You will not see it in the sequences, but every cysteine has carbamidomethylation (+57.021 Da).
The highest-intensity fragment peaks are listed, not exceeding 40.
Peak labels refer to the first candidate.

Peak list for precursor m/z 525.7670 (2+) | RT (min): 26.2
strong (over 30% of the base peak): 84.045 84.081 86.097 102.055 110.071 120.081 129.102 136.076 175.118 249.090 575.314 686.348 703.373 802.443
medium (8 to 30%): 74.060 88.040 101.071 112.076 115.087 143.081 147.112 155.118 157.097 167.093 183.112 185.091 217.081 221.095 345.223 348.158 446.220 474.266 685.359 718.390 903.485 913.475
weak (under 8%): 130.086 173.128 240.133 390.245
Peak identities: 175.118 y1 +R; 345.223 y3 +GI; 474.266 y4 +E; 575.314 y5 +T; 703.373 y6 +Q; 802.443 y7 +V; 903.485 y8 +T; 249.090 b2 +M[+15.9949]T; 348.158 b3 +V; 685.359 y6-H2O; 686.348 y6-NH3; 185.091 b2-CH4SO; 221.095 a2; 74.060 immonium T; 84.045 immonium E-H2O; 86.097 immonium L/I; 101.071 immonium Q; 102.055 immonium E
Possible sequences:
#1 M[+15.9949]TVQTEGIR (prob. 99%)
Mass error: +1.8 ppm; Intensity explained: 57%; Bonds covered: 7 of 8; Observed mass: 1049.519 Da; Residues the ladder does not order: G7-I8

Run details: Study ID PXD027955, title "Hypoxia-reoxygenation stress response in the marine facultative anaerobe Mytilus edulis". Species of origin: Mytilus edulis. Digestive gland mitochondria; Pro-Q Diamond phosphoprotein enrichment; short SDS-PAGE, in-gel reduction, alkylation, trypsin digestion, StageTip cleanup; nano-LC reversed phase ESI-MS/MS on Q Exactive Plus, label-free. Sample details: material: digestive gland mitochondria; extract: phosphoprotein enrichment; treatment: normoxic control. Digested with trypsin.